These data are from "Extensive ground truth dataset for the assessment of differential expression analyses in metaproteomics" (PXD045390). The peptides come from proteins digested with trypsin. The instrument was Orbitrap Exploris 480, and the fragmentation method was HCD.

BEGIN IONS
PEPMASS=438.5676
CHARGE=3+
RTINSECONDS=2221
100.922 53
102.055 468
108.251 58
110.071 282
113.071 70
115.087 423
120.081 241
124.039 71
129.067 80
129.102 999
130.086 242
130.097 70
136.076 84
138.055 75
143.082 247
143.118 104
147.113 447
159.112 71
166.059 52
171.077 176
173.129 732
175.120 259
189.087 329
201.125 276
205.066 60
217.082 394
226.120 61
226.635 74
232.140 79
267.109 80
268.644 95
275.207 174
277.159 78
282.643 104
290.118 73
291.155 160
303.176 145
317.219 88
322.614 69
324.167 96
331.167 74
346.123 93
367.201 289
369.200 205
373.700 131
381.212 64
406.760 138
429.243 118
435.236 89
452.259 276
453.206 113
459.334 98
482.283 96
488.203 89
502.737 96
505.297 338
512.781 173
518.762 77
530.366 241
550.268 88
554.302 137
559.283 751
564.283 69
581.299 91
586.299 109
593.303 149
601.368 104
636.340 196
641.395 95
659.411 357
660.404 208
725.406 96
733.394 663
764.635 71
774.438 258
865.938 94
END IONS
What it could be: {"KSVHEPMSTGLK": "high"}
Calculated mass: 1312.6809 Da
Matched intensity: 39%
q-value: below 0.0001
Neutral mass: 1312.681 Da
Residues whose order the peaks leave open: S2-H4, S8-T9, G10-L11
Identified fragments: 129.102 y_1-H2O | 733.394 y_7 | 102.055 Imm-E | 147.113 y_1 | 505.297 y_5 | 367.201 y_7++ | 110.071 Imm-H | 201.125 y_4-NH3++ | 452.259 b_4 | 130.086 y_1-NH3 | 636.340 y_6 | 291.155 b_5++ | 593.303 y_11++ | 282.643 b_5-NH3++ | 324.167 SVH internal | 581.299 b_5 | 435.236 b_4-NH3 | 317.219 y_3 | 331.167 b_6-NH3++ | 226.635 b_4++ | 159.112 y_3++ | 564.283 b_5-NH3
Probably mixed in: AAM(ox)ADIDKIHGR/3 at m/z 438.56, with 143.082 b_2 | 175.120 y_1 | 232.140 y_2 | 290.118 b_3 | 369.200 y_3 | 482.283 y_4 | 725.406 y_6